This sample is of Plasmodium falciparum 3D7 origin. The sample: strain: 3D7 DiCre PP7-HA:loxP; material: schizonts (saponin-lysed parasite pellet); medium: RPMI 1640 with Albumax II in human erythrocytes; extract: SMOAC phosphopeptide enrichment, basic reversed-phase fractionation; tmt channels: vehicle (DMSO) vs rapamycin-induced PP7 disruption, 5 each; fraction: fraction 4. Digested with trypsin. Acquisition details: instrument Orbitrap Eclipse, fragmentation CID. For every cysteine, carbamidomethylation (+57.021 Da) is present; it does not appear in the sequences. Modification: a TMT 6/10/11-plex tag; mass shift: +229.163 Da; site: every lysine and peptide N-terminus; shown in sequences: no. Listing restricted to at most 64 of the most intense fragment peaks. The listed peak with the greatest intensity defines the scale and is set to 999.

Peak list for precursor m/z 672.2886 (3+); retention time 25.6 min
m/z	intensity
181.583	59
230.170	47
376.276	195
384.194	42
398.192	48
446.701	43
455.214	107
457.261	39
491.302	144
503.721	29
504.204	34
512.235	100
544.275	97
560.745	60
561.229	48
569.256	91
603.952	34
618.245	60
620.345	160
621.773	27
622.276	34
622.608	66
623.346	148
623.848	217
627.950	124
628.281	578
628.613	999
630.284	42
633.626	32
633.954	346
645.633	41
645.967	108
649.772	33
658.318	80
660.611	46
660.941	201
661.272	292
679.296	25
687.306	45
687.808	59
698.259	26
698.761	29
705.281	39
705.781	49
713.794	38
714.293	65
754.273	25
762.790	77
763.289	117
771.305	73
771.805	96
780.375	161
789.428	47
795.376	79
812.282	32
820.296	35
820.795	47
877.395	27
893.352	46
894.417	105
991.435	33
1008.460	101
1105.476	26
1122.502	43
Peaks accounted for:
* 376.276 = y1
* 780.375 = y4
* 620.345 = y3
* 491.302 = y2
* 455.214 = b6-98^2
* 894.417 = y5
* 1008.460 = y6
* 512.235 = b7-98^2
* 544.275 = b3-98
* 771.805 = b11-98^2 iso1
* 569.256 = b8-98^2
* 658.318 = b4-98
* 795.376 = b5-98
* 771.305 = b11-98^2
* 714.293 = b10-98^2 iso1
* 618.245 = b8^2
* 687.808 = y9^2 iso1
* 398.192 = b5-98^2
* 230.170 = intact tag
* 820.795 = b11^2 iso1
* 893.352 = b5
* 687.306 = y9^2
* 1122.502 = y7
* 630.284 = y8^2
* 713.794 = b10-98^2
* 820.296 = b11^2
* 622.276 = y8-17^2 iso1
* 504.204 = b6^2
* 991.435 = y6-17
* 698.761 = b9^2 iso1
* 877.395 = y5-17
* 621.773 = y8-17^2
* 1105.476 = y7-17
* 698.259 = b9^2
* 754.273 = b10-17^2
Suggested sequence: MNS(+79.97)NHNNNCEDK (confidence 99%)
Molecular formula: C70[13C]8H126N23[15N]2O31PS2 | Precursor mass error: +0.0 ppm | Bonds covered: 9 of 11 | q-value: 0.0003 | Residues whose order the peaks leave open: M1-S3